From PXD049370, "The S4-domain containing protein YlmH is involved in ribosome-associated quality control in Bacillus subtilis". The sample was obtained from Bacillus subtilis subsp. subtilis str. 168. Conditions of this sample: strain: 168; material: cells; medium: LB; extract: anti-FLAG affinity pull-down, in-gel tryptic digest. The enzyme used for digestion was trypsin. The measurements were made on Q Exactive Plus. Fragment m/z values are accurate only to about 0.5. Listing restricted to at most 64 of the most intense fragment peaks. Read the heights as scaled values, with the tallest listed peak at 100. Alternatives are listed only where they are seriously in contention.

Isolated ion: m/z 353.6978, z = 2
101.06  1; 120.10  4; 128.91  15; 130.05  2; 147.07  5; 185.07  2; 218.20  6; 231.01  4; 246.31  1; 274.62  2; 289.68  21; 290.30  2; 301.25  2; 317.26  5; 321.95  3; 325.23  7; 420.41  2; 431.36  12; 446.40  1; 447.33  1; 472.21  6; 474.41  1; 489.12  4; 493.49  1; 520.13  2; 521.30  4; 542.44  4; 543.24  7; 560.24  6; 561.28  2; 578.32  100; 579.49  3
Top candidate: GAFNVAK, very high, 99%
Elemental formula: C32H51N9O9 | Theoretical neutral mass: 705.3810 Da | Precursor mass error: +0.1 ppm | Bonds covered: 6 of 6 | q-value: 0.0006 | From protein: Glycine betaine transporter OpuD (opuD, P54417) | Protein's organism: Bacillus subtilis | Precursor neutral mass: 705.381 Da | Residues the ladder does not order: none
Peak identities:
120.10	immonium F
128.91	b2
147.07	y1
218.20	y2
289.68	y5(2+)
317.26	y3
325.23	y6(2+)
431.36	y4
472.21	b5-NH3
489.12	b5
542.44	b6-H2O
543.24	b6-NH3
560.24	b6
578.32	y5
579.49	y5 iso1